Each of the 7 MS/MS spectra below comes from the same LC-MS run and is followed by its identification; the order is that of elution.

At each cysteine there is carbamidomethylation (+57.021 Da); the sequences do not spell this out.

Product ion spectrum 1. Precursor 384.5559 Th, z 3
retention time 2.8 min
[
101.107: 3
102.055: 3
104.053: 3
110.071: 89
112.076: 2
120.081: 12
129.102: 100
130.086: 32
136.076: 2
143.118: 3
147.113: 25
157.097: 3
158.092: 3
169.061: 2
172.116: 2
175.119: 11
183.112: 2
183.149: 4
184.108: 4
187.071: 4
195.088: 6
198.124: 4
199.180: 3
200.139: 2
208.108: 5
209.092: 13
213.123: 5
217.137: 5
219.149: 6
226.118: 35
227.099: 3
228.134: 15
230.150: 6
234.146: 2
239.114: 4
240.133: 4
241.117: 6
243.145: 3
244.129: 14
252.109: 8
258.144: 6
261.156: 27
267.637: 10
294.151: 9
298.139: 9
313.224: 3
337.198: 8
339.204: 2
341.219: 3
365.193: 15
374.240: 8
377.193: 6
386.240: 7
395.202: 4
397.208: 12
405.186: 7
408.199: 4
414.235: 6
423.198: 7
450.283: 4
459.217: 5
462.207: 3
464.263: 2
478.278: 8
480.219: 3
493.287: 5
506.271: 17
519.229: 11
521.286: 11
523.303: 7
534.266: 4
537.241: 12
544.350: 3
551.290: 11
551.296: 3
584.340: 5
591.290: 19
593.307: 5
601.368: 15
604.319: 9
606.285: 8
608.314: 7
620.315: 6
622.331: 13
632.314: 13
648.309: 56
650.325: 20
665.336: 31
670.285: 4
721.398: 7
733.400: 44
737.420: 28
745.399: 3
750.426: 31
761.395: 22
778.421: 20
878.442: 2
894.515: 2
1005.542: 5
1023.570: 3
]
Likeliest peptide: KEHLVNGVQK
Probability correct: 95%
Molecular formula: C50H86N16O15; Calculated monoisotopic mass: 1150.6459 Da; Explained intensity: 35%; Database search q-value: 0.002; Observed mass: 1150.646 Da
Labelled peaks: 101.107 [a1], 102.055 [imm(E)], 110.071 [imm(H)], 129.102 [y1-H2O], 130.086 [y1-NH3], 147.113 [y1], 230.150 [a2], 240.133 [b2-H2O], 241.117 [b2-NH3], 258.144 [b2], 374.240 [y3], 377.193 [b3-H2O], 395.202 [b3], 414.235 [y4-NH3], 464.263 [int. HLVN], 721.398 [b6], 750.426 [a7], 761.395 [b7-NH3], 778.421 [b7], 894.515 [y8], 1005.542 [b9]

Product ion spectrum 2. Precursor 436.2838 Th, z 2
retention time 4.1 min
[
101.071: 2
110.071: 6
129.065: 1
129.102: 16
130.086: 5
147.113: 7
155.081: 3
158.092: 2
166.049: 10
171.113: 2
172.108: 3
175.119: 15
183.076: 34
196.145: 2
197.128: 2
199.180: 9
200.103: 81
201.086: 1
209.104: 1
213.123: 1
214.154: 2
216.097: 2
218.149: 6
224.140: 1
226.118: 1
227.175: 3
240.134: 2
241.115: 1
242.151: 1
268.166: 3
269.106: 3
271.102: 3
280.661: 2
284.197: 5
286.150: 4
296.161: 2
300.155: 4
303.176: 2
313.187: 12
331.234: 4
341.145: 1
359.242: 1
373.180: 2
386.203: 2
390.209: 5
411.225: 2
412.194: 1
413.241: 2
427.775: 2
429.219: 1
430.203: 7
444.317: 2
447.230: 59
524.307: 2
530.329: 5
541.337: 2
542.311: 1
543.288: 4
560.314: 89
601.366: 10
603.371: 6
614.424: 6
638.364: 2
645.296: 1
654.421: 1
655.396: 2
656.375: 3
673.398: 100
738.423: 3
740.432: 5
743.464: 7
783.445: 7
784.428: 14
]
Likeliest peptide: KEAVLLAK
Probability correct: 90%
Molecular formula: C40H74N10O11; Calculated monoisotopic mass: 870.5539 Da; Explained intensity: 10%; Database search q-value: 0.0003; Observed mass: 870.553 Da
Labelled peaks: 129.102 [y1-H2O], 130.086 [y1-NH3], 147.113 [y1], 218.149 [y2], 240.134 [b2-H2O], 241.115 [b2-NH3], 331.234 [y3], 411.225 [b4-NH3], 427.775 [p-NH3²⁺], 444.317 [y4], 524.307 [b5-NH3], 541.337 [b5], 614.424 [y6], 654.421 [b6], 743.464 [y7]

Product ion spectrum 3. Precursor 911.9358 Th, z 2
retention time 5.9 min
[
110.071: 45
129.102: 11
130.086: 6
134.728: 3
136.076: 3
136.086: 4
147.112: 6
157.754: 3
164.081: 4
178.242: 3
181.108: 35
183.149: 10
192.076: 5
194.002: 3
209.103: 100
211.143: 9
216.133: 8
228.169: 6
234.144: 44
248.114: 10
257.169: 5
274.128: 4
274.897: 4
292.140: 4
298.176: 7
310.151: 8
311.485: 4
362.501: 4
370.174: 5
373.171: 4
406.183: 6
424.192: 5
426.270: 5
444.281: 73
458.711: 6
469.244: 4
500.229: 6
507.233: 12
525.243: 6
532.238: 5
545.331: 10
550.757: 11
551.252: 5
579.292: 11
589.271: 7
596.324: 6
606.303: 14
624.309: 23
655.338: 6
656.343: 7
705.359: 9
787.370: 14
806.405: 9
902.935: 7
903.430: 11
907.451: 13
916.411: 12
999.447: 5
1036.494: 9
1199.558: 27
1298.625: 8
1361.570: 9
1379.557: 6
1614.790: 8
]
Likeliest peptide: HATNTVYETTCTPISK
Probability correct: 99%
Molecular formula: C77H123N21O28S; Calculated monoisotopic mass: 1821.8567 Da; Explained intensity: 82%; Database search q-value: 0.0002; Observed mass: 1821.857 Da
Labelled peaks: 110.071 [imm(H)], 129.102 [y1-H2O], 130.086 [y1-NH3], 136.076 [imm(Y)], 147.112 [y1], 181.108 [a2], 183.149 [int. PI-CO], 209.103 [b2], 211.143 [int. PI], 216.133 [y2-H2O], 234.144 [y2], 292.140 [b3-H2O], 298.176 [int. PIS], 310.151 [b3], 406.183 [b4-H2O], 424.192 [b4], 426.270 [y4-H2O], 444.281 [y4], 458.711 [b8²⁺], 500.229 [b9-H2O²⁺], 507.233 [b5-H2O], 525.243 [b5], 545.331 [y5], 550.757 [b10-H2O²⁺], 606.303 [b6-H2O], 624.309 [b6], 705.359 [y6], 787.370 [b7], 806.405 [y7], 902.935 [p-H2O²⁺], 903.430 [p-H2O²⁺ M+1], 907.451 [y8], 916.411 [b8], 999.447 [b9-H2O], 1036.494 [y9], 1199.558 [y10], 1298.625 [y11], 1361.570 [b12-H2O]

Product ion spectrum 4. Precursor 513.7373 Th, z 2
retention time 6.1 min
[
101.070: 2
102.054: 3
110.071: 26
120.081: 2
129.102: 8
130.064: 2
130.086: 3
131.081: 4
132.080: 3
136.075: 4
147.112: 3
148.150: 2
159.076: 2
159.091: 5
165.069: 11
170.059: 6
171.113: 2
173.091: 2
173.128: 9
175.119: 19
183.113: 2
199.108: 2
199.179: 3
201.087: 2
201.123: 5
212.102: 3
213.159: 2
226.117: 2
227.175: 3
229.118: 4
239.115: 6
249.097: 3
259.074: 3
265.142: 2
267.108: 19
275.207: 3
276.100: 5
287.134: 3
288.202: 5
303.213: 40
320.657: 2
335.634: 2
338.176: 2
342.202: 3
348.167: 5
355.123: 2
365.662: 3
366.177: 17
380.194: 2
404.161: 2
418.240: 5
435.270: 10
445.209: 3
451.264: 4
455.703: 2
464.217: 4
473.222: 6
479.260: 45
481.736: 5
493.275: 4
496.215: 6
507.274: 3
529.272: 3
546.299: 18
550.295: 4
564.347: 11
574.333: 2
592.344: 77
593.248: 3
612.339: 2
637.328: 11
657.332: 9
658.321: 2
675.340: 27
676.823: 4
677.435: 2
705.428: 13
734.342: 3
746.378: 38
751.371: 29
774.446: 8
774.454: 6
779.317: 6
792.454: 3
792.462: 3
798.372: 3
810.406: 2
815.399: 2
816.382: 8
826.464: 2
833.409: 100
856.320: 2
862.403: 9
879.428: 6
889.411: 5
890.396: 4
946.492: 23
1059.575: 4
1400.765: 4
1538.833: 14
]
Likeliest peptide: M[+15.9949]QNSDFLR
Probability correct: 90%
Molecular formula: C42H67N13O15S; Calculated monoisotopic mass: 1025.4600 Da; Explained intensity: 14%; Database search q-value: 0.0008; Observed mass: 1025.460 Da
Labelled peaks: 101.070 [imm(Q)], 120.081 [imm(F)], 175.119 [y1], 212.102 [b2-CH4SO], 259.074 [b2-NH3], 276.100 [b2], 288.202 [y2], 418.240 [y3-NH3], 435.270 [y3], 481.736 [p-CH4SO²⁺], 550.295 [y4], 637.328 [y5], 734.342 [y6-NH3], 751.371 [y6], 862.403 [y7-NH3], 879.428 [y7]
Likely also present: HEVLLISAEQDKR/3 at m/z 513.28, with 267.108 [b2], 303.213 [y2], 366.177 [b3], 479.260 [b4], 546.299 [y4], 592.344 [b5], 675.340 [y5], 705.428 [b6], 746.378 [y6], 792.462 [b7], 833.409 [y7], 946.492 [y8], 1059.575 [y9], 1400.765 [y12]

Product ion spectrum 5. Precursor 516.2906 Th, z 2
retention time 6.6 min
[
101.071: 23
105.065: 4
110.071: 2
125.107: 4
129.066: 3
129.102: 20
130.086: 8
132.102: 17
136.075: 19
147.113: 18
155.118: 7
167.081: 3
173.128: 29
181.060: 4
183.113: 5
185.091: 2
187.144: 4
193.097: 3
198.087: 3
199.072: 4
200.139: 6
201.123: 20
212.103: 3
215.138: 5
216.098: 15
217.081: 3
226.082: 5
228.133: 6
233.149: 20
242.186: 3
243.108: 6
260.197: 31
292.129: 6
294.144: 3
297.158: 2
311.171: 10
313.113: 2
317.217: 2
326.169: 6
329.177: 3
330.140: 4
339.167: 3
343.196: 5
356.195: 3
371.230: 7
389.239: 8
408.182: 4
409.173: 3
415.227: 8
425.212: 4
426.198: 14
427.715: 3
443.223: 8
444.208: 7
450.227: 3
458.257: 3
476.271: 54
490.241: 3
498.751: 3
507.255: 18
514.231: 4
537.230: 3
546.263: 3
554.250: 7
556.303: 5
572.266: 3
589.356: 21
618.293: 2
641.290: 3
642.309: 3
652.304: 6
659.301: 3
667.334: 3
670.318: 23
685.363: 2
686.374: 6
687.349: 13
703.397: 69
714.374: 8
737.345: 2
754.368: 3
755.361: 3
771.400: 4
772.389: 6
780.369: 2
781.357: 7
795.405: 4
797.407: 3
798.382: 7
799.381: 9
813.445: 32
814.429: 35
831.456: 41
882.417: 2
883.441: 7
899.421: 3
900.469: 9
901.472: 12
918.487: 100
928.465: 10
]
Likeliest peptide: LSQNISELK
Probability correct: 99%
Molecular formula: C44H78N12O16; Calculated monoisotopic mass: 1030.5659 Da; Explained intensity: 67%; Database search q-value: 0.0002; Observed mass: 1030.567 Da
Labelled peaks: 101.071 [imm(Q)], 129.102 [y1-H2O], 130.086 [y1-NH3], 147.113 [y1], 173.128 [a2], 183.113 [b2-H2O], 198.087 [int. SQ-H2O], 199.072 [int. SE-H2O], 200.139 [int. NI-CO], 201.123 [b2], 216.098 [int. SQ], 217.081 [int. SE], 228.133 [int. NI], 242.186 [y2-H2O], 243.108 [int. QN], 260.197 [y2], 311.171 [b3-H2O], 330.140 [int. SQN], 343.196 [y6-H2O²⁺], 356.195 [int. QNI], 371.230 [y3-H2O], 389.239 [y3], 415.227 [a4], 425.212 [b4-H2O], 426.198 [b4-NH3], 443.223 [b4], 444.208 [int. NISE], 458.257 [y4-H2O], 476.271 [y4], 556.303 [b5], 589.356 [y5], 686.374 [y6-NH3], 703.397 [y6], 754.368 [b7-H2O], 755.361 [b7-NH3], 772.389 [b7], 813.445 [y7-H2O], 814.429 [y7-NH3], 831.456 [y7], 900.469 [y8-H2O], 918.487 [y8]
Likely also present: KSYAGYQTL/2 at m/z 515.76, with 132.102 [y1], 233.149 [y2], 507.255 [b5], 670.318 [b6], 798.382 [b7], 899.421 [b8]

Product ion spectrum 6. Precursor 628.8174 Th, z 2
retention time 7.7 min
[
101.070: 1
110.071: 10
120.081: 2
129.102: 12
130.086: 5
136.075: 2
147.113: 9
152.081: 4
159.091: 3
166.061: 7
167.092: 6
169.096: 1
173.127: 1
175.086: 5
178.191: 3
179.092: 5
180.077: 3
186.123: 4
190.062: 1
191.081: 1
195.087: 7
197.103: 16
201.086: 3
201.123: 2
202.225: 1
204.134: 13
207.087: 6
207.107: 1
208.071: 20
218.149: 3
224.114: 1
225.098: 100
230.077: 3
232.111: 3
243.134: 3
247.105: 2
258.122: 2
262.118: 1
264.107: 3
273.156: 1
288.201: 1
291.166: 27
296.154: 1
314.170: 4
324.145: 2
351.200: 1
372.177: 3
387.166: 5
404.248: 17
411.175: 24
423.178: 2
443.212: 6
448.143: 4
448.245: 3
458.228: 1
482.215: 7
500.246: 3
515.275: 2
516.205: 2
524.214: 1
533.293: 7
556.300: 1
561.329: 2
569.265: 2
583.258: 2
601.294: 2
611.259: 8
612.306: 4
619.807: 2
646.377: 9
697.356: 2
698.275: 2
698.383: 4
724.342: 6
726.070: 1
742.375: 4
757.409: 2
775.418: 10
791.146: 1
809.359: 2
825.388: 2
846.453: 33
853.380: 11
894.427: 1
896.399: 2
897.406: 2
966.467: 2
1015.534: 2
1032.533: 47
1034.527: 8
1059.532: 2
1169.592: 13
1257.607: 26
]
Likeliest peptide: SHWAELEISGK
Probability correct: 99%
Molecular formula: C56H85N15O18; Calculated monoisotopic mass: 1255.6197 Da; Explained intensity: 72%; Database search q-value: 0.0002; Observed mass: 1255.620 Da
Labelled peaks: 110.071 [imm(H)], 129.102 [y1-H2O], 130.086 [y1-NH3], 147.113 [y1], 159.091 [imm(W)], 173.127 [int. IS-CO], 186.123 [y2-H2O], 197.103 [a2], 201.086 [int. AE], 201.123 [int. IS], 204.134 [y2], 207.087 [b2-H2O], 225.098 [b2], 243.134 [int. EL], 258.122 [int. WA], 273.156 [y3-H2O], 291.166 [y3], 314.170 [int. AEL], 324.145 [int. HW], 372.177 [int. ELE], 387.166 [int. WAE], 404.248 [y4], 411.175 [b3], 443.212 [int. AELE], 482.215 [b4], 500.246 [int. WAEL], 515.275 [y5-H2O], 533.293 [y5], 583.258 [a5], 611.259 [b5], 619.807 [p-H2O²⁺], 646.377 [y6], 724.342 [b6], 757.409 [y7-H2O], 775.418 [y7], 825.388 [a7], 846.453 [y8], 853.380 [b7], 966.467 [b8], 1032.533 [y9], 1169.592 [y10]

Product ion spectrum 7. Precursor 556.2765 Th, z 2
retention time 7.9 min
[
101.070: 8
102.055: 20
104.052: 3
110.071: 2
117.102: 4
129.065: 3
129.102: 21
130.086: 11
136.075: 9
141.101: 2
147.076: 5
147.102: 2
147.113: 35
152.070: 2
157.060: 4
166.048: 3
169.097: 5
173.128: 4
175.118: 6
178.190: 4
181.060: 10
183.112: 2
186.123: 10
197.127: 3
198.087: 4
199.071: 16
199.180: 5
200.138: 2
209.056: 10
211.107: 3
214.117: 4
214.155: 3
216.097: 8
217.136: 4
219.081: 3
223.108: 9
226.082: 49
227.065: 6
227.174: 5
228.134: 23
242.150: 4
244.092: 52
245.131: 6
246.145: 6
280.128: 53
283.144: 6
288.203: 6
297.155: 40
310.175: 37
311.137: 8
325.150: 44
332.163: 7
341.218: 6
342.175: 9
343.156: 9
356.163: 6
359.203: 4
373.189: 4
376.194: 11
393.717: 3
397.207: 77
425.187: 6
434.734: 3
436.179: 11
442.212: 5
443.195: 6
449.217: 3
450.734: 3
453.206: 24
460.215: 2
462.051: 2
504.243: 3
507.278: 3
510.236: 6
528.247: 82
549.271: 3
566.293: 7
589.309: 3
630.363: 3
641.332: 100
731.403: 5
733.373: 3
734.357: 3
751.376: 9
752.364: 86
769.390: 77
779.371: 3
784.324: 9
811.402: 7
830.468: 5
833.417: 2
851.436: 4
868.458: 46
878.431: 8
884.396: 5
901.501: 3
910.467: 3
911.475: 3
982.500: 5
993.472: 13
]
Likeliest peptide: ENVQLMSYK
Probability correct: 99%
Molecular formula: C48H78N12O16S; Calculated monoisotopic mass: 1110.5379 Da; Explained intensity: 72%; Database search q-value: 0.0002; Observed mass: 1110.538 Da
Labelled peaks: 101.070 [imm(Q)], 102.055 [a1], 104.052 [imm(M)], 129.102 [y1-H2O], 130.086 [y1-NH3], 136.075 [imm(Y)], 147.113 [y1], 186.123 [int. NV-CO], 200.138 [int. VQ-CO], 214.117 [int. NV], 214.155 [int. QL-CO], 216.097 [a2], 217.136 [int. LM-CO], 219.081 [int. MS], 226.082 [b2-H2O], 227.065 [b2-NH3], 228.134 [int. VQ], 242.150 [int. QL], 244.092 [b2], 245.131 [int. LM], 310.175 [y2], 325.150 [b3-H2O], 332.163 [int. LMS], 341.218 [int. VQL], 342.175 [int. NVQ], 343.156 [b3], 373.189 [int. QLM], 376.194 [y6-H2O²⁺], 397.207 [y3], 434.734 [y7²⁺], 453.206 [b4-H2O], 510.236 [y4-H2O], 528.247 [y4], 566.293 [b5-H2O], 641.332 [y5], 751.376 [y6-H2O], 752.364 [y6-NH3], 769.390 [y6], 851.436 [y7-NH3], 868.458 [y7], 982.500 [y8]

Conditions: Protease for the digest: trypsin. These spectra were measured on Orbitrap Fusion Lumos.